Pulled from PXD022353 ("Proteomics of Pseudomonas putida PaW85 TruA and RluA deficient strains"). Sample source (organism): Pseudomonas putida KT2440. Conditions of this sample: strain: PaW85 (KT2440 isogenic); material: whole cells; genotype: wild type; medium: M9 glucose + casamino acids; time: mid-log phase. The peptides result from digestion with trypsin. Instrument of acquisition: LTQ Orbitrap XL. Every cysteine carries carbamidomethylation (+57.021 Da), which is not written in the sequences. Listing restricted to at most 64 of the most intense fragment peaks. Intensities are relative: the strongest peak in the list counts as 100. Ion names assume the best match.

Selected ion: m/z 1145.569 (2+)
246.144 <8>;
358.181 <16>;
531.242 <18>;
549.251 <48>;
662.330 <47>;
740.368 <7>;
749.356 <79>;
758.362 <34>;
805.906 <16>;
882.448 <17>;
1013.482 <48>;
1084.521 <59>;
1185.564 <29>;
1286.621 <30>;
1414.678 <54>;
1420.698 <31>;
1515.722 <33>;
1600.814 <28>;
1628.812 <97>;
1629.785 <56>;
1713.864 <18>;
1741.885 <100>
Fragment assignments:
- 246.144: y(2)
- 549.251: y(5)
- 662.330: y(6)
- 358.181: b(3)
- 882.448: b(8)
- 1013.482: b(9)
- 1084.521: b(10)
- 1185.564: b(11)
- 1286.621: b(12)
- 1414.678: b(13)
- 1515.722: b(14)
- 758.362: b(14)(2+)
- 1628.812: b(15)
- 1741.885: b(16)
- 531.242: y(5)-18
- 749.356: b(14)-18(2+)
- 805.906: b(15)-18(2+)
- 1600.814: a(15)
Call: NSRPLENAMATTQTILTSDNI
Est. probability: 99%
Other candidates: none
Monoisotopic mass: 2289.1271 Da | Share of listed intensity explained: 87% | Cleavages seen: 11 of 20 | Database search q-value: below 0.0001 | Protein: Transcriptional regulator, TetR family (PP_2475, Q88K18) | Residues: 177-197 | Order taken from the database: N1-R3, P4-A8, T17-D19, N20-I21